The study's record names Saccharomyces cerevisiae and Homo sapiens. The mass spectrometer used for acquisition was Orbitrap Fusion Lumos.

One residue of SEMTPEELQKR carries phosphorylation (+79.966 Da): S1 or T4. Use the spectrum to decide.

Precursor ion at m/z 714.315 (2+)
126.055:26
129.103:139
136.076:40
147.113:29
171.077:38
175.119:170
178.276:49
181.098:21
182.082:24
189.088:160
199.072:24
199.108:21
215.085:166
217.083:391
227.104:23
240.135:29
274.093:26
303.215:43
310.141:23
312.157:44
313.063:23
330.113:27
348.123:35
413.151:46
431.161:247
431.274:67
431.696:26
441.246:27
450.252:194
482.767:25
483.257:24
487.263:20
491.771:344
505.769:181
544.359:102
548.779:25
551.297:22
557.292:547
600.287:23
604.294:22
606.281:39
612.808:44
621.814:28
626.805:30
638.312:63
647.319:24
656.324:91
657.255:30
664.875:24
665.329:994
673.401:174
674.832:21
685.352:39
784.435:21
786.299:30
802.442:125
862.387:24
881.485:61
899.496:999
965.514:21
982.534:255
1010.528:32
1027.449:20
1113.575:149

The position is T4, as in SEMT(+79.97)PEELQKR. T4 fits b2 at 217.083, b3 at 348.123 and y9++ at 606.281; the alternative, S1, fails to.

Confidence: 0.99
Ion assignments: y1 = 175.119 | a2 = 189.088 | b2-H2O = 199.072 | internal PE-CO = 199.108 | b2 = 217.083 | internal PE = 227.104 | y2 = 303.215 | internal MT(+79.97) = 313.063 | b3-H2O = 330.113 | b3 = 348.123 | b4-H3PO4 = 431.161 | y3 = 431.274 | y7-H2O++ = 441.246 | y7++ = 450.252 | y8-H3PO4++ = 491.771 | y4 = 544.359 | y9-H3PO4++ = 557.292 | y9++ = 606.281 | y10-H3PO4++ = 621.814 | b6-H3PO4 = 657.255 | parent-H3PO4++ = 665.329 | y5 = 673.401 | y6-H2O = 784.435 | b7-H3PO4 = 786.299 | y6 = 802.442 | y7-H2O = 881.485 | y7 = 899.496 | y8-H3PO4 = 982.534 | b9-H3PO4 = 1027.449 | y9-H3PO4 = 1113.575